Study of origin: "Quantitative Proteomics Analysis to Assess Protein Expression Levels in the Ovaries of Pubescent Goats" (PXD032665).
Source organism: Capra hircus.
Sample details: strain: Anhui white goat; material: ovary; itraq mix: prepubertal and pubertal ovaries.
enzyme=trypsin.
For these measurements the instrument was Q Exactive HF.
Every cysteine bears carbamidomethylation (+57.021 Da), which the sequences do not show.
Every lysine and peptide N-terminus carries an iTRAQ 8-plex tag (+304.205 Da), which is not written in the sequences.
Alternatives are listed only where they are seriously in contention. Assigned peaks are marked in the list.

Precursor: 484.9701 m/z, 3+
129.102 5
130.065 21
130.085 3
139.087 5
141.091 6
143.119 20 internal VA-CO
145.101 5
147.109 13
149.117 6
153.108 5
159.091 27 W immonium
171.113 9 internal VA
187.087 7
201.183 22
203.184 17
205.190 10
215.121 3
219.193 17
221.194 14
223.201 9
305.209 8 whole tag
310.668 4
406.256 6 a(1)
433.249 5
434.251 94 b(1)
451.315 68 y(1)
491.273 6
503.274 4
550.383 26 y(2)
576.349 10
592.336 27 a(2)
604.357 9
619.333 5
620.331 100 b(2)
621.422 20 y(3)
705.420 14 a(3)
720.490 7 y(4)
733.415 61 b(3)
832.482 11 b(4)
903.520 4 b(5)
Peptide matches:
1. EWLVAVK, probability 99%
Theoretical neutral mass: 1451.8962 Da | Error: -5.3 ppm | Bond coverage: 6 of 6 | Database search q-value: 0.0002